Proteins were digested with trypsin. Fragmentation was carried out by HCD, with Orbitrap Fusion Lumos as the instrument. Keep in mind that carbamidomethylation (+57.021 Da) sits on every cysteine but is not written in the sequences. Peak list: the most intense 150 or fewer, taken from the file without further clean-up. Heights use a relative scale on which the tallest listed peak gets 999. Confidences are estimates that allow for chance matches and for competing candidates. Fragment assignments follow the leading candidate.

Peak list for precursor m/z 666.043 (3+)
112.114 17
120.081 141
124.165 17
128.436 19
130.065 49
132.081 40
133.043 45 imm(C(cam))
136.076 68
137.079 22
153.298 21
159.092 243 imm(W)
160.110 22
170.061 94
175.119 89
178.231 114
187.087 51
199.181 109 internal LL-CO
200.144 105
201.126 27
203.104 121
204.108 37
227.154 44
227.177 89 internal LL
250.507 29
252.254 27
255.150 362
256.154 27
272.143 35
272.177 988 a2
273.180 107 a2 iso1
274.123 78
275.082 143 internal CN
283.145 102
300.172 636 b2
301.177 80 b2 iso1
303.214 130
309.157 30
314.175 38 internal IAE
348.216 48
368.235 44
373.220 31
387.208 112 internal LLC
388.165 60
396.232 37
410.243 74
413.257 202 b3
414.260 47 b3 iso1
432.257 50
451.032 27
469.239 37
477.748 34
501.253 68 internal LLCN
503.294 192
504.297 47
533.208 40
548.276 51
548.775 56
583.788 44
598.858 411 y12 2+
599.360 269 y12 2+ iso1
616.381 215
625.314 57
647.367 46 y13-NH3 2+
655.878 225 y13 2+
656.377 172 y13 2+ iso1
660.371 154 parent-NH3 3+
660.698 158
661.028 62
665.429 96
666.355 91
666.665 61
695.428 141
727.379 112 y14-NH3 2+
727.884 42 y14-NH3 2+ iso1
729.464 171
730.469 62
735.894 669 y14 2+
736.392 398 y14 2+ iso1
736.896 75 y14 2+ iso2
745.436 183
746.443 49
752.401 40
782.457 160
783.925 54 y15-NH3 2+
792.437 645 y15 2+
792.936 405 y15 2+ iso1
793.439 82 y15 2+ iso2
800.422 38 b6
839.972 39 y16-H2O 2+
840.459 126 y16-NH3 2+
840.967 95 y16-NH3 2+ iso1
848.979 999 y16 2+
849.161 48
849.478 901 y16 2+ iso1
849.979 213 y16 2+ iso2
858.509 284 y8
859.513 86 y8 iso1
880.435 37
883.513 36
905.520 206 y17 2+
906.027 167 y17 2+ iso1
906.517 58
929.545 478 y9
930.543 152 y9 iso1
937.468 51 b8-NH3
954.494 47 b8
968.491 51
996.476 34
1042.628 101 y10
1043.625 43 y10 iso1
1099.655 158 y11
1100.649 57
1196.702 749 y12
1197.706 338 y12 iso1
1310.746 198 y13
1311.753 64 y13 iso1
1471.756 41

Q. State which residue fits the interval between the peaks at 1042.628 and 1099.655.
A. The spacing comes out at 57.027. That corresponds to glycine (G), residue mass 57.021.

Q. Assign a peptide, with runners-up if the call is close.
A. WLLLCNPGLADLIAEKIG
Estimated confidence: very likely, 90%
Other candidates: none

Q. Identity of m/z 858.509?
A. The ion observed at m/z 858.509 is y8. It represents the last 8 residues (DLIAEKIG), charge 1+.

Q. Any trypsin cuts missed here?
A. 1: after K16.